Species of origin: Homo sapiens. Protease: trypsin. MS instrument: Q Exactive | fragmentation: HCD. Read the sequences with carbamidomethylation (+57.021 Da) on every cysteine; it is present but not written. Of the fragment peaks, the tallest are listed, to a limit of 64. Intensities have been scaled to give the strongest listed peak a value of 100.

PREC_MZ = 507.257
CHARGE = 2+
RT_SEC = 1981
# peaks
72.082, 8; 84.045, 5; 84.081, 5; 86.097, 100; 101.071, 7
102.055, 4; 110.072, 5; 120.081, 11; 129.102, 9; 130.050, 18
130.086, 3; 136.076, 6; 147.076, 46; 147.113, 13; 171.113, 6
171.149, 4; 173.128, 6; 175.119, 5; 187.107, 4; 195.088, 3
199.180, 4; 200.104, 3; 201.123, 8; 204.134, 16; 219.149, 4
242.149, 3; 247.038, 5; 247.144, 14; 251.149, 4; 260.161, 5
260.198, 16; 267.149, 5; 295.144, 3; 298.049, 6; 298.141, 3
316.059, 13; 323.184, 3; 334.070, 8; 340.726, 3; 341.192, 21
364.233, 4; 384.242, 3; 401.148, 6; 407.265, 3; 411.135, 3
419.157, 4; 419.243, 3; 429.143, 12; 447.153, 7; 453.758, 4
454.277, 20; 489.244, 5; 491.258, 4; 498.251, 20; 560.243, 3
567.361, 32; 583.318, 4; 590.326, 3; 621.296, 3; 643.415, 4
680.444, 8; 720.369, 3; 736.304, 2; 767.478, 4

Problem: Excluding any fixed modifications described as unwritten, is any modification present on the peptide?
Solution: Yes, namely oxidation on M7.

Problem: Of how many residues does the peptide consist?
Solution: A total of 8 residues.

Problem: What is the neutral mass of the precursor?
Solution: Neutral mass = 2 × (m/z − 1.00728) = 1012.499 Da.

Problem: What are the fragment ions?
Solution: 147.113 y1 | 201.123 b2 | 621.296 b5 | 720.369 b6 | 129.102 y1-H2O | 130.086 y1-NH3 | 173.128 a2 | 498.251 precursor-H2O 2+ | 72.082 immonium V | 84.081 immonium K-NH3 | 86.097 immonium L/I | 136.076 immonium Y

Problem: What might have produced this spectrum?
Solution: SLAYWVM(+15.99)K, probability 90%

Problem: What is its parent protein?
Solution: DmX-like protein 2 (DMXL2, Q8TDJ6), residues 1799 to 1806.

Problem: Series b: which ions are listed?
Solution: b2, b5 and b6.

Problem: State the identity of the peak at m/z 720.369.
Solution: m/z 720.369 is due to b6, that is, the first 6 residues (SLAYWV), charge 1+.

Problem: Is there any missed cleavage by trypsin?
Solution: It has none.